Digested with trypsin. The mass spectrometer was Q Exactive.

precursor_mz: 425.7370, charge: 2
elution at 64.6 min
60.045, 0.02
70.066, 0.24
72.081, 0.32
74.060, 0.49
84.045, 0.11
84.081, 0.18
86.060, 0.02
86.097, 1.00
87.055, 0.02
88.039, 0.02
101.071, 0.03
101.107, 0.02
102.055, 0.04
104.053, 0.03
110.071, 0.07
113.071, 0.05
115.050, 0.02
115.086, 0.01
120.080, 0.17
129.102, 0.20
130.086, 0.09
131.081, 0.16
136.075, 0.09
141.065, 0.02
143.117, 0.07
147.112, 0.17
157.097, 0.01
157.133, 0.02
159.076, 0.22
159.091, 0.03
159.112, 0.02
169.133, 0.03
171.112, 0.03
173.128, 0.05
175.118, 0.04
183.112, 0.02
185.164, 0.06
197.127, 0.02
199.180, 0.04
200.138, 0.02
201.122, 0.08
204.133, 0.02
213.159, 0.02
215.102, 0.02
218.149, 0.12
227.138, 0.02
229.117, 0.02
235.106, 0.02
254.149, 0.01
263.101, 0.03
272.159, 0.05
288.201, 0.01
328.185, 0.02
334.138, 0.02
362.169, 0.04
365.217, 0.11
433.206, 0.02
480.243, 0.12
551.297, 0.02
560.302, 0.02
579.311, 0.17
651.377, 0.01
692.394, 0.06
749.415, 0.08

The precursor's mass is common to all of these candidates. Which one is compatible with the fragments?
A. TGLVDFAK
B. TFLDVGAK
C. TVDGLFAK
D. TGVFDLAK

Option A, TGLVDFAK.

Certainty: 99%
What each peak is:
147.112,y1
218.149,y2
365.217,y3
480.243,y4
579.311,y5
692.394,y6
749.415,y7
159.076,b2
272.159,b3
129.102,y1-H2O
130.086,y1-NH3
200.138,y2-H2O
201.122,y2-NH3
141.065,b2-H2O
254.149,b3-H2O
74.060,a1
131.081,a2
143.117,int(GL-CO)
171.112,int(GL)
185.164,int(LV-CO)
213.159,int(LV)
215.102,int(VD)
235.106,int(DF-CO)
263.101,int(DF)
328.185,int(LVD)
334.138,int(DFA)
362.169,int(VDF)
433.206,int(VDFA)
72.081,Imm-V
84.081,Imm-K-NH3
86.097,Imm-L/I
88.039,Imm-D
101.107,Imm-K
120.080,Imm-F